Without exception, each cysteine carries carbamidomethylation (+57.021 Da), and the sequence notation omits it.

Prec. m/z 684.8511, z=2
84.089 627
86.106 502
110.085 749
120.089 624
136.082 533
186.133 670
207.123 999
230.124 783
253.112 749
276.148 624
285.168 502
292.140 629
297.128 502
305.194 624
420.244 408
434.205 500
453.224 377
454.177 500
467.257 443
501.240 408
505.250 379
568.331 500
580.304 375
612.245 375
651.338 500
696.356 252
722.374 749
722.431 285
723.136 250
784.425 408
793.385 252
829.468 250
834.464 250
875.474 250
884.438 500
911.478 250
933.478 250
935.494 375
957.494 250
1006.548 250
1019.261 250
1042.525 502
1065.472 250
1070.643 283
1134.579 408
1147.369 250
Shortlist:
#1 AYQANVAAFQSAK, probability 0.99
Formula: C61H93N17O19 | Error: +3.1 ppm | Cleavages seen: 7 of 12 | Residues the ladder does not order: A1-Y2, N5-V6, F9-Q10, S11-K13
Labelled peaks: 305.194 -> y3 | 434.205 -> b4 | 580.304 -> y5 | 651.338 -> y6 | 722.374 -> y7 | 935.494 -> y9 | 1006.548 -> y10 | 1134.579 -> y11

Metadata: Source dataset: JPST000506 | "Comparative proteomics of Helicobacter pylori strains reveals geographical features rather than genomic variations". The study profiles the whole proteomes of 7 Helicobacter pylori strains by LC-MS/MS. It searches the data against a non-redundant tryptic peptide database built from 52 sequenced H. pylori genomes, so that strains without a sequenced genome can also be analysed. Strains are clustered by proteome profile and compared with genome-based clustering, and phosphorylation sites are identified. The sample: organism: Helicobacter pylori. Enzyme used for proteolysis: trypsin.